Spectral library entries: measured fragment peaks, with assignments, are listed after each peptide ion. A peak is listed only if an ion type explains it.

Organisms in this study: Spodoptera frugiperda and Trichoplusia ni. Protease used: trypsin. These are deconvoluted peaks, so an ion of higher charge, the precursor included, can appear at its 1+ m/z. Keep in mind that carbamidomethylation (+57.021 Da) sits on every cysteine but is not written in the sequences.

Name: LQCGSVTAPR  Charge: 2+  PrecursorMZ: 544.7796
225.123 9 b2-NH3
242.150 20 b2
272.171 3 y2
343.208 4 y3
444.259 11 y4
536.277 2 precursor-NH3²⁺
630.362 3 y6
687.382 24 y7
847.409 100 y8
957.459 10 y9-H2O
958.440 10 y9-NH3
How sure: 99%